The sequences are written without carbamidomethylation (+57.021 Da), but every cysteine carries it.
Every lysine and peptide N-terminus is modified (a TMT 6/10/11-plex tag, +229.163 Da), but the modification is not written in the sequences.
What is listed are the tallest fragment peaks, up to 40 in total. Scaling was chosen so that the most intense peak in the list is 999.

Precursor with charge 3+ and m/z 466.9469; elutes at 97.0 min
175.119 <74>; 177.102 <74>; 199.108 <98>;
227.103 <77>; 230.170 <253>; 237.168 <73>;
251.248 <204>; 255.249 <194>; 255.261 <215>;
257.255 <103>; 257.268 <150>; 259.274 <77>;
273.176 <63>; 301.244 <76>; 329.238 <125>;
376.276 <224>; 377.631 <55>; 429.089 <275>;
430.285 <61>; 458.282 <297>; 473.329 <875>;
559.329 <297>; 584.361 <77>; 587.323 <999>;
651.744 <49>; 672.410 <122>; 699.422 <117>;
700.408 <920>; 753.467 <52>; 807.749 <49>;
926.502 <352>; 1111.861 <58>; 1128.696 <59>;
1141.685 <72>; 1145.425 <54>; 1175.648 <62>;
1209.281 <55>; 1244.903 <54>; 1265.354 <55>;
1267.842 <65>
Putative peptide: VEELPEPK, probability 99%
Modifications: only the fixed ones
Molecular formula: C58[13C]8H109N11[15N]2O19
Theoretical neutral mass: 1397.8172 Da
Explained intensity: 70%
Bonds covered: 6 of 7
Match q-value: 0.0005
Peaks accounted for:
199.11 int. PE-CO
227.10 int. PE
230.17 whole tag
237.17 y2^2
301.24 a1
329.24 b1
376.28 y1
430.29 a2
458.28 b2
473.33 y2
559.33 a3
584.36 y3-H2O
587.32 b3
672.41 a4
699.42 y4
700.41 b4
926.50 b6

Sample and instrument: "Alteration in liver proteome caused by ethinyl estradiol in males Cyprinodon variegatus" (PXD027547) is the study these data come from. Sample species: Cyprinodon variegatus. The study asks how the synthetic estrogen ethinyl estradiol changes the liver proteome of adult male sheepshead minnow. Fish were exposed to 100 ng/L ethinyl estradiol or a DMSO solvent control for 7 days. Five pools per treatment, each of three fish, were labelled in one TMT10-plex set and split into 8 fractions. Recorded for this sample: run type: fraction series; material: liver; sex: male; TMT mix: 5 ethinyl estradiol 100 ng/L pools and 5 solvent control (DMSO) pools; time: 7 days exposure. Protein cleavage by trypsin. Acquisition instrument: LTQ Orbitrap Elite.